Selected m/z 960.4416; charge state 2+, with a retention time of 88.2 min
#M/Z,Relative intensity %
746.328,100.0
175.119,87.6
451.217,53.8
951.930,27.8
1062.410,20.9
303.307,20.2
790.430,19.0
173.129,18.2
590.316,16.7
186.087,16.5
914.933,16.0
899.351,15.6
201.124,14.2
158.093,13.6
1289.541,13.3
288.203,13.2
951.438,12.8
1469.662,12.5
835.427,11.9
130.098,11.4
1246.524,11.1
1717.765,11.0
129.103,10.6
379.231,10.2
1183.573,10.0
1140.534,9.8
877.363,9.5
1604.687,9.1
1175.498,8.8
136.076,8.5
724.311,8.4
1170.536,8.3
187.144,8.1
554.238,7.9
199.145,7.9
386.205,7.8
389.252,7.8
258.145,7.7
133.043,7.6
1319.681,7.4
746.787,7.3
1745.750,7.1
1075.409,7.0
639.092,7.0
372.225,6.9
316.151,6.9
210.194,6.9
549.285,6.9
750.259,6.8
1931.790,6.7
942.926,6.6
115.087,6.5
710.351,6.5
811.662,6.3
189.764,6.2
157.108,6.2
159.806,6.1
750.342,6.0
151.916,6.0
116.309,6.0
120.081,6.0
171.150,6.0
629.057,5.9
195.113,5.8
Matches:
#1 LSLDGQNIYNAC[+57.0215]C[+57.0215]TLR, carrying a sodium ion in place of a proton (+21.982 Da) at an undetermined site, fairly confident
Organism: Mus musculus
Measured neutral mass: 1918.869 Da
Annotated peaks: y1 = 175.119, y2 = 288.203, y3 = 389.252, y4 = 549.285, y9 = 1170.536, y12 = 1469.662, b2 = 201.124, b4 = 451.217, b7 = 750.342, b10 = 1140.534, b15 = 1745.750, y1-H2O = 157.108, y1-NH3 = 158.093, y3-NH3 = 372.225, y7-NH3 = 877.363, a2 = 173.129, a15 = 1717.765, parent-H2O²⁺ = 951.438, parent-NH3²⁺ = 951.930, imm(C(cam)) = 133.043, imm(Y) = 136.076

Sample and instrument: Species sampled: Mus musculus. Recorded for this sample: strain: C57BL/6J; material: isolated lung alveolar type 2 cells; genotype: Sftpc I73T knock-in with Emc3 deletion in AT2 cells (I73T/CreERT;Emc3 flox/flox). Protease for the digest: trypsin. For these measurements the instrument was Q Exactive HF and fragmentation was done by HCD.